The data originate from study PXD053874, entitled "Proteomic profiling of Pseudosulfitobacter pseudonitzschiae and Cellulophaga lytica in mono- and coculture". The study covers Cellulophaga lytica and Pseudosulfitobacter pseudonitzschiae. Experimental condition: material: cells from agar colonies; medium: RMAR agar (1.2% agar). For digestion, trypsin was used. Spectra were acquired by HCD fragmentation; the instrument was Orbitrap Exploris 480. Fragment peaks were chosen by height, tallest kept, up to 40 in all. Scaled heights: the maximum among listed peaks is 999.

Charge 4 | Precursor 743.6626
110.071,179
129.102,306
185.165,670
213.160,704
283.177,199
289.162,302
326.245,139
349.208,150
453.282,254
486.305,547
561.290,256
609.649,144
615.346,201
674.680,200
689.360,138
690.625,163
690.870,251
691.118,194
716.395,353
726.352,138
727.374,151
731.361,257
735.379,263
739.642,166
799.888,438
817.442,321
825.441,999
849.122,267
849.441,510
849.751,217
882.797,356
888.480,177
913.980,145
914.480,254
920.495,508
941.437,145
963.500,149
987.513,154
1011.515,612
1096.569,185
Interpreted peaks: 110.071 is Imm-H, 129.102 is y(1)-H2O, 185.165 is a(2), 213.160 is b(2), 283.177 is internal-PGK, 326.245 is b(3), 349.208 is y(3), 453.282 is internal-PGKGI, 561.290 is y(5), 674.680 is y(18) 3+, 690.625 is y(26) 4+, 690.870 is y(26) 4+ 13C, 691.118 is y(26) 4+ 13C2, 731.361 is y(13) 2+, 799.888 is y(14) 2+, 825.441 is y(23) 3+, 849.122 is y(24) 3+, 882.797 is y(25) 3+, 920.495 is y(26) 3+, 941.437 is y(8), 1011.515 is y(18) 2+, 1096.569 is y(20) 2+
Candidate peptides:
  VLLTAPGKGIPNIVHGVNHLEHNPDTTK	90%
Modifications: none
Monoisotopic mass: 2970.6039 Da
Mass error: +5.8 ppm
Bond coverage: 11 of 27
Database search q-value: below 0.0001
Protein: Glyceraldehyde-3-phosphate dehydrogenase, type I (Celly_0009, F0REQ2)
Protein positions: 258-285
Neutral mass: 2970.621 Da
Residues the ladder does not order: V1-L2, P6-K8, G9-I10, P11-V14, G16-L20, E21-N23, P24-D25, T26-K28